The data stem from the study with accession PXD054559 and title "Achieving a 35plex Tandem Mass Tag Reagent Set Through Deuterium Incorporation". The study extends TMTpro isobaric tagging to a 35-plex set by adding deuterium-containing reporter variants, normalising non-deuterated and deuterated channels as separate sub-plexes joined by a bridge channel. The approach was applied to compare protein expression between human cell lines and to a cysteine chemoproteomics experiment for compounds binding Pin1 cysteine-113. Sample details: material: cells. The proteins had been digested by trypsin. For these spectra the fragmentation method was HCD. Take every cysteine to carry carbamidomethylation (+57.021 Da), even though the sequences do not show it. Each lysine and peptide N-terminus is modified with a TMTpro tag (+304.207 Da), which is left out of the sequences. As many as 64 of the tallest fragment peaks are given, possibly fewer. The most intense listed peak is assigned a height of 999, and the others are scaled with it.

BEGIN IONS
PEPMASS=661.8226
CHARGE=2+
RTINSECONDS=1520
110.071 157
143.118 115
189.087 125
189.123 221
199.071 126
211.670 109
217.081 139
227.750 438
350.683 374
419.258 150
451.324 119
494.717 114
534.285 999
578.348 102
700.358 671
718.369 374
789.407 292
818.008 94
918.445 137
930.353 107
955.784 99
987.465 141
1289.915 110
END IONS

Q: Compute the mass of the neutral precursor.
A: Taking the proton mass 1.00728 off the m/z and then multiplying by 2 gives 1321.631 Da.

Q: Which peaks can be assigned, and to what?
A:
y2 189.123
b1 419.258
b2 534.285
b4 718.369
b5 789.407
b6 918.445
b4-H2O 700.358
b7-H2O 987.465
internal ES-CO 189.087
internal ES-H2O 199.071
internal ES 217.081

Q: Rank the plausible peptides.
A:
1. NDPSAESEGL (confidence 0.99)

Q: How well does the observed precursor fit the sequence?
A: The calculated value is m/z 661.8234, and the resulting error is -1.2 ppm.

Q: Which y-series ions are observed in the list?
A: y2.

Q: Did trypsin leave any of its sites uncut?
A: Count: 0.

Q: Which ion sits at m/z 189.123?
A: m/z: 189.123 | Ion: y2 | Description: the last 2 residues (GL), charge 1+